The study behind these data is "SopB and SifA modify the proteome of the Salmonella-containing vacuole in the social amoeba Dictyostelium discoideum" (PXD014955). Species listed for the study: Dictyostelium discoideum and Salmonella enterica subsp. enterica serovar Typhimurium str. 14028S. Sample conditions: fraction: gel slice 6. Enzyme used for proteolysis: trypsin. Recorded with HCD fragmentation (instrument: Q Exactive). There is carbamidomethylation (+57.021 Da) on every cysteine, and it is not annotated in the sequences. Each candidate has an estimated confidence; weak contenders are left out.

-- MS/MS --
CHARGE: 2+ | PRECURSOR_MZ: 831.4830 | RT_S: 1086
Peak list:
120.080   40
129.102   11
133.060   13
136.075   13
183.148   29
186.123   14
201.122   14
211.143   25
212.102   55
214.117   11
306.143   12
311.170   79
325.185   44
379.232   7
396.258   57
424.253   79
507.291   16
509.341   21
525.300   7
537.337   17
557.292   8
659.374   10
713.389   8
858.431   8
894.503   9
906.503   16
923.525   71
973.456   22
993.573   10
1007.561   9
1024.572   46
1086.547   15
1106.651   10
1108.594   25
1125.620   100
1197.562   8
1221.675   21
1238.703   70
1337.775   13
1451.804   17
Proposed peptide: LPNVLTTPIRPDLVN, 0.99
Chemical formula: C75H128N20O22
Precursor mass error: +0.1 ppm
Share of listed intensity explained: 79%
Protein: Large ribosomal subunit protein uL4 (rpl4, Q54Z69)
Protein positions: 22-36
Protein's organism: Dictyostelium discoideum
Assignments:
- y1, 133.060
- a2, 183.148
- b2, 211.143
- internal PN, 212.102
- y2-H2O, 214.117
- internal PNV, 311.170
- b3, 325.185
- a4, 396.258
- b4, 424.253
- a5, 509.341
- internal PNVLT, 525.300
- b5, 537.337
- y5, 557.292
- b12²⁺, 659.374
- y6, 713.389
- y8-NH3, 906.503
- y8, 923.525
- y9, 1024.572
- y10-NH3, 1108.594
- y10, 1125.620
- y11-NH3, 1221.675
- y11, 1238.703
- y12, 1337.775
- y13, 1451.804